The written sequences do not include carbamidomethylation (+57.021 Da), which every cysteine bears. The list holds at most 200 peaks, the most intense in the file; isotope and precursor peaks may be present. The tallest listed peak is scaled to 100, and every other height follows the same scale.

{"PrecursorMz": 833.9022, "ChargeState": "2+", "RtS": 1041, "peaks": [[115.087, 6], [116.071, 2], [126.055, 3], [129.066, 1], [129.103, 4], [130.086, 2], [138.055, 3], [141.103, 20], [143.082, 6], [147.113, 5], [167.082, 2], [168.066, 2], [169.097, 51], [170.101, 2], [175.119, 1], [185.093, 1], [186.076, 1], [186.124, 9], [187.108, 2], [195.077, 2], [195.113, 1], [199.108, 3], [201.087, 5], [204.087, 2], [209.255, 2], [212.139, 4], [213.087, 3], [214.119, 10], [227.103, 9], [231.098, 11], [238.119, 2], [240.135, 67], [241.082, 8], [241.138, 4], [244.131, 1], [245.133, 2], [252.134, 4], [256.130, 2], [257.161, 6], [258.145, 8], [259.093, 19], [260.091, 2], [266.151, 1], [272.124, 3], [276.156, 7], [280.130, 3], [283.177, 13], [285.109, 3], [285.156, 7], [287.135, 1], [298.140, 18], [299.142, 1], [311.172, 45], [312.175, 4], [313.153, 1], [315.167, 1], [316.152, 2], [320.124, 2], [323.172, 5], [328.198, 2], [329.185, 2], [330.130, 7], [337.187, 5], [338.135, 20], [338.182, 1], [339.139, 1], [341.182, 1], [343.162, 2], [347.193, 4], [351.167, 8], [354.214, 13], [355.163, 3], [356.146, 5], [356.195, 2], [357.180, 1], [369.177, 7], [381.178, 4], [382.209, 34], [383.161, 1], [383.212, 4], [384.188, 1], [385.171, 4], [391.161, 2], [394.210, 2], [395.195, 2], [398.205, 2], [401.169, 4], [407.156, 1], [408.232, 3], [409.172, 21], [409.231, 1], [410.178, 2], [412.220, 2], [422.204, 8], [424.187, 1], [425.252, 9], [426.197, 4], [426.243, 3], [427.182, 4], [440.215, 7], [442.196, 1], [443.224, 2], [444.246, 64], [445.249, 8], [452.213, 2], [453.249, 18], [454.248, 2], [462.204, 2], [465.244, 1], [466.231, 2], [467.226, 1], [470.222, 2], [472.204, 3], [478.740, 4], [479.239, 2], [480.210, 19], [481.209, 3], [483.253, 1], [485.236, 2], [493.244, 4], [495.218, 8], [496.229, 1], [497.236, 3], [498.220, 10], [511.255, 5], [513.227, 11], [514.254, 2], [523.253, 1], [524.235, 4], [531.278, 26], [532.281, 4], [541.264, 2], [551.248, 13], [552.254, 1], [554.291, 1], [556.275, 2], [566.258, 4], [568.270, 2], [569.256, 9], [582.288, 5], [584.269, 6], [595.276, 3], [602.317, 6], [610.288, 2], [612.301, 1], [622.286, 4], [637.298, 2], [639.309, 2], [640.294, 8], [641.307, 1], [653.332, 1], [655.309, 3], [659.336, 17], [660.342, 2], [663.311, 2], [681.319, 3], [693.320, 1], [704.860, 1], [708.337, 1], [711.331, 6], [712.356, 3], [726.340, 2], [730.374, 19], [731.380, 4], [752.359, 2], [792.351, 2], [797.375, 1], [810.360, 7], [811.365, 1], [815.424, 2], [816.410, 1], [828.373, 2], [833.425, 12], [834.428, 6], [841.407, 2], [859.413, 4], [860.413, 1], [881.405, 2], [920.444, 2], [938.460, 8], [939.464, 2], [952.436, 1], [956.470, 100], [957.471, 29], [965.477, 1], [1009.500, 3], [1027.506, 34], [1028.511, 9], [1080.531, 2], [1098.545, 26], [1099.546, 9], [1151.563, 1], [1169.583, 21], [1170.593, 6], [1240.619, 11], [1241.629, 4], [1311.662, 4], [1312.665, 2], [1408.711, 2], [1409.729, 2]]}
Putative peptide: EEPAAAAAPEAGASPAEK
Est. probability: 0.99
Close rivals: none
PTMs: none
Precursor mass error: +3.1 ppm
Matched intensity: 76%
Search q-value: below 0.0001
Protein: Myristoylated alanine-rich C-kinase substrate (MARCKS, A0ABI7XDR7)
Residues: 106-123
Organism: Felis catus
Measured neutral mass: 1665.790 Da
Order not fixed by the main ion series: none
Peak assignments: y1 (147.11), y2 (276.16), y3 (347.19), y4 (444.25), y5 (531.28), y6 (602.32), y7 (659.34), y8 (730.37), y9 (859.41), y10 (956.47), y10^2 (478.74), y11 (1027.51), y11^2 (514.25), y12 (1098.55), y13 (1169.58), y14 (1240.62), y15 (1311.66), y16 (1408.71), y16^2 (704.86), b2 (259.09), b3 (356.15), b4 (427.18), b5 (498.22), b6 (569.26), b7 (640.29), b8 (711.33), y1-H2O (129.10), y1-NH3 (130.09), y2-H2O (258.15), y3-H2O (329.19), y9-H2O (841.41), y10-H2O (938.46), y10-NH3^2 (470.22), y11-H2O (1009.50), y12-H2O (1080.53), y12-NH3^2 (541.26), y13-H2O (1151.56), y14-NH3^2 (612.30), b2-H2O (241.08), b3-H2O (338.14), b4-H2O (409.17), b5-H2O (480.21), b6-H2O (551.25), b7-H2O (622.29), b8-H2O (693.32), a2 (231.10), AA-CO internal (115.09), AG internal (129.07), PA-CO internal (141.10), AA internal (143.08), SP-H2O internal (167.08), PA internal (169.10), SP internal (185.09), EP-CO internal (199.11), EA internal (201.09), AAA internal (214.12), EP internal (227.10), ASP-H2O internal (238.12), PAA internal (240.14), ASP internal (256.13), EPA-H2O internal (280.13), AAAA internal (285.16), AGAS internal (287.14), EPA internal (298.14), PAAA internal (311.17), GASP internal (313.15), PEAG internal (355.16), EPAA internal (369.18), PAAAA internal (382.21), SPAE internal (385.17), PEAGA internal (426.20), PAAAAA internal (453.25), PA internal isotope (170.10), PAA internal isotope (241.14), EPA internal isotope (299.14), PAAA internal isotope (312.18), b3-H2O isotope (339.14), PAAAA internal isotope (383.21), b4-H2O isotope (410.18), y4 isotope (445.25), y10^2 isotope (479.24), b5-H2O isotope (481.21), y5 isotope (532.28), b6-H2O isotope (552.25), y7 isotope (660.34), y8 isotope (731.38), y9 isotope (860.41), y10-H2O isotope (939.46), y10 isotope (957.47), y11 isotope (1028.51), y12 isotope (1099.55), y13 isotope (1170.59), y14 isotope (1241.63), y15 isotope (1312.67)

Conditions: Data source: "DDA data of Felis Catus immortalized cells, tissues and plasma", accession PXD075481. Organism(s): Felis catus. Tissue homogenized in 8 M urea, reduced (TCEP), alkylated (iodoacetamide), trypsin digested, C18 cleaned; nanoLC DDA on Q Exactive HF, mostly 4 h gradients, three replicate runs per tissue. Conditions of this sample: material: brain tissue; health: healthy. The proteins were cleaved with trypsin. Acquisition details: instrument Q Exactive HF, fragmentation HCD.